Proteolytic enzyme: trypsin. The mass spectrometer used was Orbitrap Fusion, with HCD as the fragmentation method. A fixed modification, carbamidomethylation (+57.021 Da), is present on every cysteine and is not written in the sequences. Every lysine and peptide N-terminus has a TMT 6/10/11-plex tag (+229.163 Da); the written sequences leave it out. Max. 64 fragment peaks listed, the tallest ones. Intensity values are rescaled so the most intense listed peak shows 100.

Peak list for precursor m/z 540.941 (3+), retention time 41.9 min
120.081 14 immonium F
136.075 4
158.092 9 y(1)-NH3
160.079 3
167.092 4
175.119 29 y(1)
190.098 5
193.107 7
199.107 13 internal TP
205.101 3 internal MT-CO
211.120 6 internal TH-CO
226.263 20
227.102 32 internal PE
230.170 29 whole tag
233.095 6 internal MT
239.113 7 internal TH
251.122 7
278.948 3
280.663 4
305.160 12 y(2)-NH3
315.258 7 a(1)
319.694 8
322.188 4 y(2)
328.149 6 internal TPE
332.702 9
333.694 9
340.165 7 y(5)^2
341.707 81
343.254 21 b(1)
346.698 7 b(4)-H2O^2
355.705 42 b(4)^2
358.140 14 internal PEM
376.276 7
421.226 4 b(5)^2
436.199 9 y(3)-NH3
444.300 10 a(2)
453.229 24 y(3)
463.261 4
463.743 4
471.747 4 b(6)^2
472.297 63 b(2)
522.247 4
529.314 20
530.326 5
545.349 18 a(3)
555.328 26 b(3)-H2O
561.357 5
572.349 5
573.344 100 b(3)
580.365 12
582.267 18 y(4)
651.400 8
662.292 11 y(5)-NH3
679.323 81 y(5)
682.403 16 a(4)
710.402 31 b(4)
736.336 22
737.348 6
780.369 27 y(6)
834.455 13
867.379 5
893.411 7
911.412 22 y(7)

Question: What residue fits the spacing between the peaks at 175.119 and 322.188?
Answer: With a residue mass of 147.068, phenylalanine (F) matches the gap of 147.069.

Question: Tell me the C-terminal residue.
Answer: It is arginine (R).

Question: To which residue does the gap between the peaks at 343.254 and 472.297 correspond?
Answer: Gap 129.043: glutamate (E), residue mass 129.043.

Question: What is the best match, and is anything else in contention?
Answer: LETHMTPEMFR [99%]

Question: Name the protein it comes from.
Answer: ATP-dependent RNA helicase A (DHX9, Q08211), residues 785 to 795.